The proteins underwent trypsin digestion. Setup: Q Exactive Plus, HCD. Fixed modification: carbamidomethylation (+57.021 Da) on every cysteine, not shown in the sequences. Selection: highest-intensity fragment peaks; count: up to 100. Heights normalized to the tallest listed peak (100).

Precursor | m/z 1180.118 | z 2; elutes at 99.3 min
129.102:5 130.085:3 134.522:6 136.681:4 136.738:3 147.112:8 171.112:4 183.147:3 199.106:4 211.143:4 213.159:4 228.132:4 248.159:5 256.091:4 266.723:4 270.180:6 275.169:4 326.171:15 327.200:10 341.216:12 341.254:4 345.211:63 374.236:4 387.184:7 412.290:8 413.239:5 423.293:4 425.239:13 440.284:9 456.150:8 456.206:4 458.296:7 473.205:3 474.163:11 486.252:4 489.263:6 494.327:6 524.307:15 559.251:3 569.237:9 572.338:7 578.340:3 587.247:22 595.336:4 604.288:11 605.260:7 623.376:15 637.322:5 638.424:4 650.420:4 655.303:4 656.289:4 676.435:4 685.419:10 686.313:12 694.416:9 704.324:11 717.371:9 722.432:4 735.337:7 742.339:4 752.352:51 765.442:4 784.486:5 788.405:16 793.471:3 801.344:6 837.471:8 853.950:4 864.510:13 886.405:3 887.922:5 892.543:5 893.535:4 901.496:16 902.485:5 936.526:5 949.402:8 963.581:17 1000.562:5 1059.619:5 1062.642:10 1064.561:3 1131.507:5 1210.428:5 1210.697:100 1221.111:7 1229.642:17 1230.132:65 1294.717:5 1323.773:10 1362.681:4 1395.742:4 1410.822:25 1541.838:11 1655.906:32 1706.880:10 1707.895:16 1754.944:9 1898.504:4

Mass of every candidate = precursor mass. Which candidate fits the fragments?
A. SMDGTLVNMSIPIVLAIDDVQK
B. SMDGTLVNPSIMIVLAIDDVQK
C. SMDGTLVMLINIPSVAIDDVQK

Candidate A, SMDGTLVNMSIPIVLAIDDVQK. The number of matched b and y ions is 18 for A, 14 for B and 11 for C.

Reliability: 99%
Assignments: 1210.697 y11; 1655.906 y15; 1410.822 y13; 587.247 b6-H2O; 788.405 y7; 901.496 y8; 686.313 b7-H2O; 604.288 y5; 704.324 b7; 474.163 b5-H2O; 1541.838 y14; 1323.773 y12; 327.200 internal-LVN; 1754.944 y16; 717.371 y6; 147.112 y1; 949.402 b9; 387.184 internal-DGTL; 605.260 b6; 489.263 y4; 494.327 internal-PIVLA; 801.344 b8-NH3; 1000.562 y9; 413.239 internal-LAID; 129.102 y1-H2O; 1131.507 b11-H2O; 275.169 y2; 423.293 internal-IPIV; 374.236 y3; 130.085 y1-NH3